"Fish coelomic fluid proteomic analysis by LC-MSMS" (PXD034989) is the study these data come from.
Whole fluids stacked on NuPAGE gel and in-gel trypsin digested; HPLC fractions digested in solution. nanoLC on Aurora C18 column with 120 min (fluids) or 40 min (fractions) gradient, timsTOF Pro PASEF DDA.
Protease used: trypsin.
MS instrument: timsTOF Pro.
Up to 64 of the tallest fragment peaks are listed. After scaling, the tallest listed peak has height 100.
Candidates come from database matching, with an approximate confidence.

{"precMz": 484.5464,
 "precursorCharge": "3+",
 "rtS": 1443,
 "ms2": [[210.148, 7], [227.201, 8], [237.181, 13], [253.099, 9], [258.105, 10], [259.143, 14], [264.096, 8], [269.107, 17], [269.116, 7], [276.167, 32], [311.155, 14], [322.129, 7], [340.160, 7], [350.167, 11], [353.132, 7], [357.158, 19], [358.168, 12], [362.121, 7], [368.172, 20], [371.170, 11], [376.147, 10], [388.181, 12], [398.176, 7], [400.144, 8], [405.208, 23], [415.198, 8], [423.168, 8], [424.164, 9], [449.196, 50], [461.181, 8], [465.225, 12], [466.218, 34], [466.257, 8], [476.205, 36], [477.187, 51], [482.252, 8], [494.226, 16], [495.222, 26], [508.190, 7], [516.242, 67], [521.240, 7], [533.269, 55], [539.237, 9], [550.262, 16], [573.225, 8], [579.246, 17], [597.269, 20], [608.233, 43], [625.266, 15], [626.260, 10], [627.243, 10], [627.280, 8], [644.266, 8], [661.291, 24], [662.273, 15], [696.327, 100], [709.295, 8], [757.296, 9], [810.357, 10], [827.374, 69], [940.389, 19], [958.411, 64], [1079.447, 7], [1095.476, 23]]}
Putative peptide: C(+57.02)PVHMMYQETR, secure
Modifications: carbamidomethylation on C1
Chemical formula: C60H94N18O18S3
Monoisotopic mass: 1450.6156 Da
Error: +1.2 ppm
Intensity explained: 53%
Protein match: Antithrombin-III (serpinc1, A0A8D0D527)
Residues: 262-272
Order taken from the database: C1-V3, T10-R11
Ions assigned:
* 276.167 = y2
* 405.208 = y3
* 533.269 = y4
* 696.327 = y5
* 827.374 = y6
* 958.411 = y7
* 1095.476 = y8
* 357.158 = b3
* 494.226 = b4
* 625.266 = b5
* 259.143 = y2-NH3
* 388.181 = y3-NH3
* 516.242 = y4-NH3
* 340.160 = y5-NH3 2+
* 810.357 = y6-NH3
* 940.389 = y7-H2O
* 539.237 = y8-H2O 2+
* 476.205 = b4-H2O
* 597.269 = a5
* 269.107 = int. HM
* 423.168 = int. MYQ
* 465.225 = int. PVHM